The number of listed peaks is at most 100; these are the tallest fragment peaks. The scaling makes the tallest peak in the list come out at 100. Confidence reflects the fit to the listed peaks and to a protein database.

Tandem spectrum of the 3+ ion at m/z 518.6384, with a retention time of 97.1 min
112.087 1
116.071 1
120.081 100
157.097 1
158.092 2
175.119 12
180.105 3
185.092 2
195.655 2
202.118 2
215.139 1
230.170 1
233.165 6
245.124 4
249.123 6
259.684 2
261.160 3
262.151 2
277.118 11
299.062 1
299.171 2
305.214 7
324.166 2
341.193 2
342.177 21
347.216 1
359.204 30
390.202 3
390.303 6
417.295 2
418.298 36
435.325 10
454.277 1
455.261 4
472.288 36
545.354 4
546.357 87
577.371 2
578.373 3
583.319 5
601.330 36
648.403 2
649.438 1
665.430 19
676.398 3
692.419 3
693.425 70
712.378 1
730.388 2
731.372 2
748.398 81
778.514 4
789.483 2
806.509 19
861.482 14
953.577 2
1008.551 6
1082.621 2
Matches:
- [TMTpro]-LQFLFELPSR (99%)
Modifications: a TMTpro tag on the N-terminus | Formula: C68[13C]7H117N15[15N]2O18 | Monoisotopic mass: 1552.8938 Da | Precursor mass error: -0.3 ppm | Intensity explained: 94% | Bond coverage: 9 of 9 | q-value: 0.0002 | Protein: Vacuolar protein sorting-associated protein 51 homolog (Vps51, A6HZC7) | Location: 177-186 | Taxon: Rattus norvegicus | Neutral mass: 1552.893 Da | Order not fixed by the main ion series: none
Identified fragments: 112.087 = immonium R-NH3, 120.081 = immonium F, 157.097 = PS-CO internal, 158.092 = y1-NH3+, 175.119 = y1+, 180.105 = y3++, 185.092 = PS internal, 233.165 = FL-CO internal, 245.124 = y2-NH3+, 249.123 = FE-CO internal, 261.160 = FL internal, 262.151 = y2+, 277.118 = FE internal, 305.214 = cleaved tag, 341.193 = y3-H2O+, 342.177 = y3-NH3+, 359.204 = y3+, 390.202 = LFE internal, 390.303 = a1+, 418.298 = b1+, 454.277 = y4-H2O+, 455.261 = y4-NH3+, 472.288 = y4+, 546.357 = b2+, 583.319 = y5-H2O+, 601.330 = y5+, 665.430 = a3+, 676.398 = b3-NH3+, 693.425 = b3+, 730.388 = y6-H2O+, 731.372 = y6-NH3+, 748.398 = y6+, 778.514 = a4+, 789.483 = b4-NH3+, 806.509 = b4+, 861.482 = y7+, 953.577 = b5+, 1008.551 = y8+, 1082.621 = b6+

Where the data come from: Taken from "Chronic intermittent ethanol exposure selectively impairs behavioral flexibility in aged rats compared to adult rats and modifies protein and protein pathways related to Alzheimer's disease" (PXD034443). The sample was obtained from Rattus norvegicus. Recorded for this sample: material: hippocampus; time: young adult (8 weeks old at start); tmt mix: ethanol gavage and water gavage rats; fraction: 23. Protein cleavage by trypsin. The mass spectrometer used for acquisition was Q Exactive HF.